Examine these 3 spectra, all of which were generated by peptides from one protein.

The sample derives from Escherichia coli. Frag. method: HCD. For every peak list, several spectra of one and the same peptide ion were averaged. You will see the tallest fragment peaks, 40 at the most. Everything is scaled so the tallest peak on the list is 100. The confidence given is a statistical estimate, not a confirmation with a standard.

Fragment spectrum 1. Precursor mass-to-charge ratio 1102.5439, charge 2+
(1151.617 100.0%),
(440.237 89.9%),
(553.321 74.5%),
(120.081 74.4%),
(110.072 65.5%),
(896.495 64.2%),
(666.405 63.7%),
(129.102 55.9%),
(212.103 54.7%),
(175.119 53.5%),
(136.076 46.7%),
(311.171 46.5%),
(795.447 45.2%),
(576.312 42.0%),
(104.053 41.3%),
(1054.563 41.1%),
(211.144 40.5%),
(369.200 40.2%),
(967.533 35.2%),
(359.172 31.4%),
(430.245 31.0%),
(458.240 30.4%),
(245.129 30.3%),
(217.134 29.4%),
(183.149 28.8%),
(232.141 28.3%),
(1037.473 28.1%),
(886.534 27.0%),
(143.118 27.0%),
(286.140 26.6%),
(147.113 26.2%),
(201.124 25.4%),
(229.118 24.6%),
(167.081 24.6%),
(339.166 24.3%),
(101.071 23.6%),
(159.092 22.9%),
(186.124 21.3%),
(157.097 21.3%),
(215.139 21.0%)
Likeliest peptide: FPNVYGIDM[Oxidation]PSATELIAHGR (prob. 0.99)
Identified fragments: 104.053 imm(M), 110.072 imm(H), 120.081 imm(F), 136.076 imm(Y), 175.119 y1, 201.124 int(ID-CO), 212.103 int(PN), 217.134 a2, 229.118 int(ID), 232.141 y2, 245.129 b2, 286.140 int(GID), 311.171 int(PNV), 359.172 b3, 369.200 y3, 430.245 a4, 440.237 y4, 458.240 b4, 553.321 y5, 576.312 y11^2, 666.405 y6, 795.447 y7, 896.495 y8, 967.533 y9, 1054.563 y10, 1151.617 y11

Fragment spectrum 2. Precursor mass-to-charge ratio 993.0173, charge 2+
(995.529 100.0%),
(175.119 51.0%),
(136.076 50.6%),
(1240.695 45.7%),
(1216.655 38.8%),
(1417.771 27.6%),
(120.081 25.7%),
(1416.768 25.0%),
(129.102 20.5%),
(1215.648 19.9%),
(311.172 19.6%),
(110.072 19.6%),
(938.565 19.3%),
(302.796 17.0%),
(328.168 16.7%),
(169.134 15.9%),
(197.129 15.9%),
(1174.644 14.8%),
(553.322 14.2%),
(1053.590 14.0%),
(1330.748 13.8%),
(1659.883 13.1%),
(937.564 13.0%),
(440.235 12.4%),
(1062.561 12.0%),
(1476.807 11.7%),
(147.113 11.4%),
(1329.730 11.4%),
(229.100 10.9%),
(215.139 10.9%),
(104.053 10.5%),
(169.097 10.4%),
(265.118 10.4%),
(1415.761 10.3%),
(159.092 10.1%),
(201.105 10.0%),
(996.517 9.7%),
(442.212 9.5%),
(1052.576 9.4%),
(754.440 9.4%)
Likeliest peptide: MPVNQSIYDALTVLQHR (prob. 0.99)
Identified fragments: 104.053 imm(M), 110.072 imm(H), 136.076 imm(Y), 175.119 y1, 201.105 a2, 229.100 b2, 311.172 int(PVN), 328.168 b3, 440.235 y3, 442.212 b4, 553.322 y4, 937.564 y8, 1052.576 y9, 1215.648 y10, 1415.761 y12

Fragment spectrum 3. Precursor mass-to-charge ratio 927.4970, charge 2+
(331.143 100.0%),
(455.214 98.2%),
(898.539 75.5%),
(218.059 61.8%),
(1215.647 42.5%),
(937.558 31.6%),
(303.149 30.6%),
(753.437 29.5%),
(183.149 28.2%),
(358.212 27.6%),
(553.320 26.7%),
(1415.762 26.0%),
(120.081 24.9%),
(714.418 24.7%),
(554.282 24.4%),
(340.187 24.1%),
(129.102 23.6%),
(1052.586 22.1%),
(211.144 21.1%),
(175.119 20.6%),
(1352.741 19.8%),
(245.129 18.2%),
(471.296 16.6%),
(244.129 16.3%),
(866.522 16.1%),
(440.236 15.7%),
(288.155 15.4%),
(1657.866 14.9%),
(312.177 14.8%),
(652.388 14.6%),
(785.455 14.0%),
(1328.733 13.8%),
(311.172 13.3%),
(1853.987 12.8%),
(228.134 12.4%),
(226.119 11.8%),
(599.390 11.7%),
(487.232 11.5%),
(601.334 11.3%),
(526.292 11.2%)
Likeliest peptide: PVNQSIYDALTVLQHR (prob. 0.99)
Identified fragments: 175.119 y1, 311.172 b3, 312.177 y2, 440.236 y3, 553.320 y4, 652.388 y5, 753.437 y6, 866.522 y7, 937.558 y8, 1052.586 y9, 1215.647 y10, 1328.733 y11, 1415.762 y12, 1657.866 y14, 1853.987 precursor

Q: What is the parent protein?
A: Amidophosphoribosyltransferase (purF, P0AG16).

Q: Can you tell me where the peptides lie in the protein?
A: MPVNQSIYDALTVLQHR (11-27), PVNQSIYDALTVLQHR (12-27), FPNVYGIDMPSATELIAHGR (402-421).

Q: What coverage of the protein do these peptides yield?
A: 37/505 residues (7%).